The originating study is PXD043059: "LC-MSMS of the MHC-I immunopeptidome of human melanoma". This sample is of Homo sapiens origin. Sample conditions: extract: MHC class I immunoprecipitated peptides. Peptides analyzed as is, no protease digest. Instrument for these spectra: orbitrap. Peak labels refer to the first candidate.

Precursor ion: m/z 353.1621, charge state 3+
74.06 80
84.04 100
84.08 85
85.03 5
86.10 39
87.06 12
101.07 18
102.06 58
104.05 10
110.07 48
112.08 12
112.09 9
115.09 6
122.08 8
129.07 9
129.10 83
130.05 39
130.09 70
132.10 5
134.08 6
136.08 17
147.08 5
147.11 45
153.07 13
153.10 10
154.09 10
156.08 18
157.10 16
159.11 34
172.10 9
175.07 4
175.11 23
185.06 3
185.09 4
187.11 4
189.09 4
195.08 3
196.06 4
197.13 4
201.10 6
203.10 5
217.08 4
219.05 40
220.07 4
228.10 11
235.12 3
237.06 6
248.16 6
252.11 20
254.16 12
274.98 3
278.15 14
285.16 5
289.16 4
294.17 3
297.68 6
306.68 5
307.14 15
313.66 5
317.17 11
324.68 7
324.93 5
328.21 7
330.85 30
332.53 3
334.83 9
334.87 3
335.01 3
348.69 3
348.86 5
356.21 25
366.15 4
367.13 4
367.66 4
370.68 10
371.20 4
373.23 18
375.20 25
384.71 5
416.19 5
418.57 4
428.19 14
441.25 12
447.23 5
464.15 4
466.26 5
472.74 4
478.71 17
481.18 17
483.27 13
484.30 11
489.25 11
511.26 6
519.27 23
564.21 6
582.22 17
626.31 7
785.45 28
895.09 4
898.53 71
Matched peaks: imm K-NH3 (84.08) | y1-H2O (129.10) | y1-NH3 (130.09) | imm H (110.07) | y1 (147.11) | y3 (375.20) | a2 (175.11) | y8++ (478.71) | y7++ (428.19) | y2 (278.15) | imm N (87.06) | y4 (489.25) | imm M (104.05) | y6++ (370.68) | y5 (626.31) | b2 (203.10) | y5++ (313.66) | b2-H2O (185.09)
Best candidate: TTDNHNPMK 0.99
Molecular formula: C42H68N14O16S
Mass error: -1.3 ppm
Bond coverage: 8 of 8
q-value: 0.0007
Source protein: mRNA export factor RAE1 (RAE1, P78406)
Observed mass: 1056.464 Da
Stretches of unproven order: none